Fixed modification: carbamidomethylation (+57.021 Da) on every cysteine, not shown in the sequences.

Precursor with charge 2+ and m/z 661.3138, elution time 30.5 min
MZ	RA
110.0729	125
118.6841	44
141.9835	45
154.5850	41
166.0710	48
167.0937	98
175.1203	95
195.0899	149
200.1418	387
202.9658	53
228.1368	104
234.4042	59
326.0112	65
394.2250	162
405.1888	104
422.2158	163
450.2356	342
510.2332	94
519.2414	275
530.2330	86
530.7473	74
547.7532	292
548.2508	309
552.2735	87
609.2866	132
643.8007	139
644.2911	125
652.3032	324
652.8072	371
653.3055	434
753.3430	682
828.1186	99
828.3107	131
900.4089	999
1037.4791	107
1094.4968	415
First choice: NLGHFTSDTSSR (0.99)
PTMs: none
Elemental formula: C54H84N18O21
Explained intensity: 84%
Source protein: Tomoregulin-1 (TMEFF1, Q8IYR6)
Location: 367-378
Observed mass: 1320.613 Da
Labelled peaks: 900.4089: y8, 753.3430: y7, 653.3055: b6-NH3, 1094.4968: y10, 200.1418: a2, 652.8072: prec-NH3(2+), 450.2356: y4, 652.3032: prec-H2O(2+), 548.2508: y10(2+) isotope, 547.7532: y10(2+), 519.2414: y9(2+), 422.2158: b4, 394.2250: a4, 195.0899: int(GH), 110.0729: imm H, 1037.4791: y9, 228.1368: b2, 405.1888: b4-NH3, 167.0937: int(GH-CO), 175.1203: y1, 510.2332: y9-H2O(2+), 530.7473: b10(2+)

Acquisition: The specimen is from Homo sapiens. Fragmentation mode: HCD.